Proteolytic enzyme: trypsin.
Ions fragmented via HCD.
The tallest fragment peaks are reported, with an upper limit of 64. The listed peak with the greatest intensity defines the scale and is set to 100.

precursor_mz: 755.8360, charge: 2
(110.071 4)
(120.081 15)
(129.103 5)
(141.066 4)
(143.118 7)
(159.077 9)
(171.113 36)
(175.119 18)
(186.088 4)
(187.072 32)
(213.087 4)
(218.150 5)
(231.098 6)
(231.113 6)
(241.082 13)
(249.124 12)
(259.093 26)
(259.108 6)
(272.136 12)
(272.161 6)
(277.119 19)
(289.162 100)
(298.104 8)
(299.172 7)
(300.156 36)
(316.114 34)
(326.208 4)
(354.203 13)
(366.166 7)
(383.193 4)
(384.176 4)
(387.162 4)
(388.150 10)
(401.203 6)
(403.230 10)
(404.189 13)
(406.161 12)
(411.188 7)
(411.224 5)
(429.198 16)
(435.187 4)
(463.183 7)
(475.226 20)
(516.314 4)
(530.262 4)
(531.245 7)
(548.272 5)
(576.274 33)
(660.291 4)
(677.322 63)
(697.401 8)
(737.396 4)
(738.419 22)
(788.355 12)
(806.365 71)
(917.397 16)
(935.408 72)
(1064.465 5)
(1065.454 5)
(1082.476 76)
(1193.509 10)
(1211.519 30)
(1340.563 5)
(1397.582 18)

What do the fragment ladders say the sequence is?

Charge 2+ and m/z 755.8360 put the neutral mass of the precursor at 1509.657 Da.

y ladder from the C-terminus, baseline water + proton = 19.018:
y1 175.119: +156.101 = R
y2 289.162: +114.043 = N
y3 404.189: +115.027 = D
y4 475.226: +71.037 = A
y6 677.322: +202.096 = perhaps A + M, or T + T (order unknown)
y7 806.365: +129.043 = E
y9 1082.476: +276.111 = perhaps E + F (order unknown)
y10 1211.519: +129.043 = E
y11 1340.563: +129.044 = tentatively E
y12 1397.582: +57.019 = G
From the last y ion to the whole peptide (MH+): 113.08 = L/I

Starting from a proton (1.007), the b series reads from the N-terminus:
b2 171.113: +170.106 = perhaps A + V, or G + L/I (order unknown)
b3 300.156: +129.043 = tentatively E
b4 429.198: +129.042 = E
b ion 935.408: +506.210 = a gap of unknown composition

Given the precursor mass, the b ion at 935.408 and the y ion at 677.322 break bonds that are 101.06 apart: T
Given the precursor mass, the b ion at 935.408 and the y ion at 475.226 break bonds that are 101.04 apart: T

Together the steps give LG[129.043 Da]E[276.111 Da]ETTADNR, with each open stretch written as its mass. I and L are not distinguished.

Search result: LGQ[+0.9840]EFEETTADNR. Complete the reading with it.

129.043: Q[+0.9840], 129.043 by calculation
276.111: FE, 276.111 by calculation
The peptide's calculated mass is 1509.658 Da.

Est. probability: 99%
Labelled peaks: 289.162 -> y(2) | 1082.476 -> y(9) | 935.408 -> b(8) | 806.365 -> y(7) | 677.322 -> y(6) | 300.156 -> b(3) | 171.113 -> b(2) | 316.114 -> int. GQ[+0.9840]E | 187.072 -> int. GQ[+0.9840] | 1211.519 -> y(10) | 259.093 -> int. Q[+0.9840]E | 475.226 -> y(4) | 277.119 -> int. EF | 1397.582 -> y(12) | 175.119 -> y(1) | 429.198 -> b(4) | 917.397 -> b(8)-H2O | 120.081 -> immonium F | 241.082 -> int. Q[+0.9840]E-H2O | 404.189 -> y(3) | 249.124 -> int. EF-CO | 272.136 -> y(2)-NH3 | 406.161 -> int. Q[+0.9840]EF | 788.355 -> y(7)-H2O | 388.150 -> int. Q[+0.9840]EF-H2O | 1193.509 -> y(10)-H2O | 159.077 -> int. GQ[+0.9840]-CO | 298.104 -> int. GQ[+0.9840]E-H2O | 463.183 -> int. GQ[+0.9840]EF | 143.118 -> a(2) | 411.188 -> b(4)-H2O | 401.203 -> a(4) | 272.161 -> a(3) | 231.098 -> int. ET | 259.108 -> int. EF-H2O | 1064.465 -> y(9)-H2O | 1065.454 -> y(9)-NH3 | 1340.563 -> y(11) | 387.162 -> y(3)-NH3 | 213.087 -> int. ET-H2O | 660.291 -> y(6)-NH3